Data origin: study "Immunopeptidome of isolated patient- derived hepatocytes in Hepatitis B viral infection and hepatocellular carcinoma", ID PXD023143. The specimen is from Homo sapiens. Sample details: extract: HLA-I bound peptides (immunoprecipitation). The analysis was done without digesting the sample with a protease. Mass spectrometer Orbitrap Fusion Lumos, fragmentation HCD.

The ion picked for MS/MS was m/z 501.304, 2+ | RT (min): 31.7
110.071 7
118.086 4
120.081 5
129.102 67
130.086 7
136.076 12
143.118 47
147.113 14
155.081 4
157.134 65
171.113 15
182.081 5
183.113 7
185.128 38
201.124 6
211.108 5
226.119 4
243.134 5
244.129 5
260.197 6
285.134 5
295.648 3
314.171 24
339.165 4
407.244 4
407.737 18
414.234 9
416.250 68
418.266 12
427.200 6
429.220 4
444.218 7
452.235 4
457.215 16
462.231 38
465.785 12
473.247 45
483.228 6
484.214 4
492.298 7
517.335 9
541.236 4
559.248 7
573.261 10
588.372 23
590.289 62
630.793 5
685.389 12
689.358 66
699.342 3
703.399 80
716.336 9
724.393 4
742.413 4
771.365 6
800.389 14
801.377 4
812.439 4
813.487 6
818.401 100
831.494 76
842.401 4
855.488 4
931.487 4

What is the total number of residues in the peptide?
Residues: 10.

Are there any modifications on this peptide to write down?
No, there is none to report.

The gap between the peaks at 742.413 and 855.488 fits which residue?
gap=113.075; residue=leucine or isoleucine (L/I); residue mass=113.084

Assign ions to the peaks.
129.10 [y1-H2O]; 130.09 [y1-NH3]; 143.12 [a2]; 147.11 [y1]; 171.11 [b2]; 260.20 [y2]; 407.24 [y8-H2O^2]; 407.74 [y8-NH3^2]; 414.23 [b4]; 416.25 [y8^2]; 418.27 [y4]; 465.79 [y9^2]; 492.30 [precursor-H2O^2]; 517.34 [y5]; 588.37 [y6]; 685.39 [y7-H2O]; 703.40 [y7]; 724.39 [b8-H2O]; 742.41 [b8]; 813.49 [y8-H2O]; 831.49 [y8]; 855.49 [b9]

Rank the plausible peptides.
AVKDAVGTLK, probability 0.99
Apparently also in the isolation window: ALEVQGRET (2+), giving 185.13 [b2]; 314.17 [b3]; 462.23 [y4]; 590.29 [y5]; 689.36 [y6]; 818.40 [y7]; 931.49 [y8]